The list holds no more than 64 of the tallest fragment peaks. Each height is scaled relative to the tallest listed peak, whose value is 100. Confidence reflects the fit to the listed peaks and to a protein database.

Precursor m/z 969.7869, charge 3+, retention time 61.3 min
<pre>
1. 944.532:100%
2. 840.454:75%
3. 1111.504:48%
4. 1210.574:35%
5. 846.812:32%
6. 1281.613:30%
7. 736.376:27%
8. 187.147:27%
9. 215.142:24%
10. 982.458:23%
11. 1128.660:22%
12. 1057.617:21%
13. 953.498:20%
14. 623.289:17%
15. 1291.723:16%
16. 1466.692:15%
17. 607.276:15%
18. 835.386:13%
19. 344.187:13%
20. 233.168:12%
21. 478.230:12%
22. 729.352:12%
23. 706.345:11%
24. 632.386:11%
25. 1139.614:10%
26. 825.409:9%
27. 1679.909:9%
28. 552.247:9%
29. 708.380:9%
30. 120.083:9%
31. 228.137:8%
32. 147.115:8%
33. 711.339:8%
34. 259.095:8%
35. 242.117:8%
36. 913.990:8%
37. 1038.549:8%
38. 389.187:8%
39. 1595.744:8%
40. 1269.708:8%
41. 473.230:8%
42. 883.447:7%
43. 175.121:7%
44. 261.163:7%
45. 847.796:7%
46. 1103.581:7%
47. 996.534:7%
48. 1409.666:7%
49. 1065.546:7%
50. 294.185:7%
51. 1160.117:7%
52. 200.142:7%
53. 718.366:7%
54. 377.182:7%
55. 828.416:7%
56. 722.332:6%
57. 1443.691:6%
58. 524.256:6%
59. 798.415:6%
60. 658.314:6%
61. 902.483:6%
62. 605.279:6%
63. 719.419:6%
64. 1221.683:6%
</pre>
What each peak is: no ion series assigned
First choice: no peptide assigned

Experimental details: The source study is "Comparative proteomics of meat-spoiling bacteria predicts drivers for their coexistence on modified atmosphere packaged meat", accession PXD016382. The sample: material: bacterial cells; medium: meat simulation medium; time: exponential growth phase. Digestion enzyme: trypsin. Instrument: Q Exactive HF-X (fragmentation by HCD).